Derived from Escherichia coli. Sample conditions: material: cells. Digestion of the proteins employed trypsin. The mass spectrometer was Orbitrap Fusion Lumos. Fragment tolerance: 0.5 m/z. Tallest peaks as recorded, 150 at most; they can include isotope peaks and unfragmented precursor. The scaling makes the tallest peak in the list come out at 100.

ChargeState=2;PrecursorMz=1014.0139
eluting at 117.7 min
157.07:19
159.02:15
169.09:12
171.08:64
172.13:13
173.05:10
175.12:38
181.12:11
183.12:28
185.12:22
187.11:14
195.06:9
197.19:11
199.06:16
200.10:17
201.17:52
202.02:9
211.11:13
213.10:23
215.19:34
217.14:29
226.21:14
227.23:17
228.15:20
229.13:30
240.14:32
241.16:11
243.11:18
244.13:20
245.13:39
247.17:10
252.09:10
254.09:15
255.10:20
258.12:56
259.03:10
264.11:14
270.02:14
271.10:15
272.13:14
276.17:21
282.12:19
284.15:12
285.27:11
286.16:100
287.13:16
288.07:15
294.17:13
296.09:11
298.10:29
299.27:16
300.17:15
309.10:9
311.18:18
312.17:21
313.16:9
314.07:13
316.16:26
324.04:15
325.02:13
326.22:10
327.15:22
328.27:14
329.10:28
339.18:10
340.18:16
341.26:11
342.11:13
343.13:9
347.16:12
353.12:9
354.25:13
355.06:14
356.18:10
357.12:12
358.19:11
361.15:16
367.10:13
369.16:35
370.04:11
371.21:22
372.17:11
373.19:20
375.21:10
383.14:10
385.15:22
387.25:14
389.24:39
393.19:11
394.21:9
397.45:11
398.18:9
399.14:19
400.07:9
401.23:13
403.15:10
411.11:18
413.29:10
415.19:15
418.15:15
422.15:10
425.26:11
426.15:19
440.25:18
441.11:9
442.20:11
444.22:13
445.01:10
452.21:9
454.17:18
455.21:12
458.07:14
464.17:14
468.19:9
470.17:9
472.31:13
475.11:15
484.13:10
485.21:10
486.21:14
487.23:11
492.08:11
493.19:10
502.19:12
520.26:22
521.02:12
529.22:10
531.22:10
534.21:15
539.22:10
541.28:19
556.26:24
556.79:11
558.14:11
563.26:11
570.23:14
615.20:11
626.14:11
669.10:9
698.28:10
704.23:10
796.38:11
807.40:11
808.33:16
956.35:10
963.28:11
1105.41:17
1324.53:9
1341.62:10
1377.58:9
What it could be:
#1 AVDLSAEKYC(cam)SVALMLEK 0.90
Mods: carbamidomethylation on C10
Molecular formula: C88H147N21O29S2
Theoretical neutral mass: 2026.0115 Da
Precursor error: +0.9 ppm
Protein match: Protein YhfA (yhfA, P0ADX3)
Observed mass: 2026.013 Da
Ion assignments:
286.16  b3
171.08  b2
258.12  a3
389.24  y3
371.21  a4 or y3-H2O
520.26  y4
276.17  y2
399.14  b4
486.21  b5
796.38  b8-H2O
539.22  b6-H2O
1341.62  y11
468.19  b5-H2O